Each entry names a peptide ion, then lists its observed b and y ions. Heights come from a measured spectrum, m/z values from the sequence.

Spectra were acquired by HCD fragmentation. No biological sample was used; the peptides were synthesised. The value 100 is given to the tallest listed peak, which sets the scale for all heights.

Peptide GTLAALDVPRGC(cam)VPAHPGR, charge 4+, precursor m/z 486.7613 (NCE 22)
    159.076,10 b2
    272.160,6 b3
    317.675,6 y6 2+
    329.193,3 y3
    343.198,7 b4
    401.877,2 y11 3+
    434.900,9 y12 3+
    473.242,16 y13 3+
    510.937,38 y14 3+
    534.616,93 y15 3+
    537.289,1 y5
    558.295,100 y16 3+
    595.990,37 y17 3+
    602.312,7 y11 2+
    634.342,5 y6
    651.846,4 y12 2+
    709.359,11 y13 2+
    765.902,5 y14 2+
    801.420,5 y15 2+
    836.939,1 y16 2+

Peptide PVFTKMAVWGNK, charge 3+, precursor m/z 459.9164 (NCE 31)
    147.113,72 y1
    197.128,60 b2
    261.156,26 y2
    318.177,56 y3
    344.197,27 b3
    467.252,25 y8 2+
    504.257,100 y4
    517.776,12 y9 2+
    591.310,66 y10 2+
    603.325,44 y5
    640.845,27 y11 2+
    674.362,67 y6
    805.403,60 y7
    933.497,27 y8
    1034.545,14 y9

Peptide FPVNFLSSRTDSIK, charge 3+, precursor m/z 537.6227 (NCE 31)
    147.113,23 y1
    245.128,15 b2
    260.197,3 y2
    344.197,3 b3
    347.229,11 y3
    403.722,1 y7 2+
    447.238,5 y8 2+
    458.240,5 b4
    503.780,10 y9 2+
    563.304,2 y5
    577.314,20 y10 2+
    605.308,2 b5
    632.820,6 b11 2+
    634.336,100 y11 2+
    676.336,7 b12 2+
    683.870,93 y12 2+
    718.392,1 b6
    732.396,62 y13 2+
    806.437,3 y7
    893.469,11 y8
    1006.553,7 y9
    1153.621,3 y10
    1267.664,3 y11
    1351.664,1 b12

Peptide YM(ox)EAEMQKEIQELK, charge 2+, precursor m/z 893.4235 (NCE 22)
    260.197,81 y2
    311.106,27 b2
    389.239,21 y3
    440.149,24 b3
    517.298,54 y4
    640.228,62 b5
    738.374,34 y12 2+
    759.425,32 y6
    763.829,75 b12 2+
    820.371,100 b13 2+
    887.520,22 y7
    1146.619,25 y9
    1269.549,24 b10
    1346.698,20 y11

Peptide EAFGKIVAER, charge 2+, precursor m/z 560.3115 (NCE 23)
    175.119,16 y1
    201.087,21 b2
    304.162,2 y2
    348.155,10 b3
    358.227,3 y6 2+
    375.199,17 y3
    386.737,10 y7 2+
    405.177,6 b4
    460.272,100 y8 2+
    474.267,31 y4
    495.790,37 y9 2+
    533.272,11 b5
    587.351,65 y5
    646.356,17 b6
    715.446,14 y6
    745.424,11 b7
    772.468,42 y7
    919.536,16 y8
    945.504,11 b9

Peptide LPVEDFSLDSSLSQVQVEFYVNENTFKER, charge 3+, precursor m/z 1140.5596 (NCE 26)
    175.119,17 y1
    211.144,58 b2
    304.162,16 y2
    310.213,34 b3
    432.257,14 y3
    439.255,37 b4
    462.233,2 y7 2+
    519.254,9 y8 2+
    554.282,46 b5
    568.788,10 y9 2+
    579.325,9 y4
    650.320,15 y10 2+
    680.373,7 y5
    701.350,25 b6
    723.854,16 y11 2+
    788.376,38 y12 2+
    788.383,38 b7
    794.416,15 y6
    837.910,15 y13 2+
    901.467,17 b8
    901.939,16 y14 2+
    923.458,32 y7
    951.473,11 y15 2+
    1015.503,6 y16 2+
    1016.494,32 b9
    1037.501,43 y8
    1059.019,16 y17 2+
    1103.526,100 b10
    1115.561,8 y18 2+
    1136.569,34 y9
    1159.077,11 y19 2+
    1190.558,9 b11
    1202.593,21 y20 2+
    1260.106,21 y21 2+
    1299.633,26 y10
    1303.642,9 b12
    1316.648,11 y22 2+
    1360.164,17 y23 2+
    1390.674,4 b13
    1433.698,9 y24 2+
    1446.701,18 y11
    1491.212,6 y25 2+
    1518.732,5 b14
    1555.733,6 y26 2+
    1575.744,23 y12
    1605.267,3 y27 2+
    1617.801,6 b15
    1674.812,9 y13
    1745.859,2 b16
    1802.871,7 y14
    1901.939,2 y15

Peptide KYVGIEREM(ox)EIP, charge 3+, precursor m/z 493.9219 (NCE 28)
    116.071,84 y1
    229.155,2 y2
    292.166,5 b2
    391.234,4 b3
    423.745,1 b7 2+
    448.255,5 b4
    488.267,8 b8 2+
    561.340,3 b5
    561.784,17 b9 2+
    594.800,5 y10 2+
    626.306,100 b10 2+
    682.848,37 b11 2+
    690.382,1 b6
    1251.604,2 b10

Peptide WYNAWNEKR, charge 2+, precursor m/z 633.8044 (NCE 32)
    175.119,27 y1
    303.214,17 y2
    350.150,16 b2
    366.693,2 y5 2+
    402.212,4 y6 2+
    432.257,4 y3
    459.233,10 y7 2+
    464.193,10 b3
    535.230,4 b4
    540.765,14 y8 2+
    546.299,20 y4
    732.379,37 y5
    803.416,32 y6
    917.459,100 y7
    1080.522,31 y8
    1092.490,10 b8

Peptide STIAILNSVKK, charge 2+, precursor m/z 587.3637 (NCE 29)
    147.113,7 y1
    189.087,24 b2
    275.208,9 y2
    302.171,23 b3
    344.721,1 y6 2+
    373.208,41 b4
    374.276,2 y3
    401.263,5 y7 2+
    436.782,11 y8 2+
    461.308,6 y4
    486.292,11 b5
    493.324,45 y9 2+
    543.848,6 y10 2+
    575.351,25 y5
    599.376,2 b6
    688.435,65 y6
    713.419,1 b7
    800.451,1 b8
    801.519,61 y7
    872.556,100 y8
    899.520,1 b9
    985.640,30 y9

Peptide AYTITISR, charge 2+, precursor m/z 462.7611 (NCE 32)
    175.119,9 y1
    235.108,25 b2
    262.151,9 y2
    295.187,1 y5 2+
    336.155,11 b3
    375.235,12 y3
    476.283,82 y4
    589.367,44 y5
    690.414,100 y6
    853.478,3 y7

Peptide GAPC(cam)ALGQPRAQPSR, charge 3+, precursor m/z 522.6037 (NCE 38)
    129.066,7 b2
    175.119,18 y1
    226.119,3 b3
    359.204,4 y3
    406.230,4 y7 2+
    470.260,4 y8 2+
    487.262,2 y4
    498.770,18 y9 2+
    555.312,25 y10 2+
    558.299,2 y5
    590.831,67 y11 2+
    604.304,1 b12 2+
    670.846,100 y12 2+
    719.373,19 y13 2+

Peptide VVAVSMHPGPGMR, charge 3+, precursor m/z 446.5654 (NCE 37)
    175.119,17 y1
    199.144,15 b2
    230.620,1 y4 2+
    270.181,2 b3
    307.658,4 y6 2+
    376.187,5 y7 2+
    460.234,6 y4
    517.255,13 y5
    570.276,2 y11 2+
    614.308,100 y6
    751.367,11 y7
    882.407,4 y8
    969.439,11 y9

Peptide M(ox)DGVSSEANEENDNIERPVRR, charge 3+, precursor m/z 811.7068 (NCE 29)
    175.119,17 y1
    263.070,29 b2
    264.174,1 y4 2+
    320.091,20 b3
    342.225,4 y5 2+
    419.159,10 b4
    463.288,1 y7 2+
    506.192,4 b5
    520.310,20 y8 2+
    577.823,1 y9 2+
    634.845,6 y10 2+
    683.442,1 y5
    699.366,7 y11 2+
    763.887,4 y12 2+
    820.909,15 y13 2+
    856.427,29 y14 2+
    920.948,19 y15 2+
    964.464,32 y16 2+
    1007.980,100 y17 2+
    1039.612,2 y8
    1057.515,9 y18 2+
    1086.025,18 y19 2+
    1130.001,1 b20 2+
    1143.539,7 y20 2+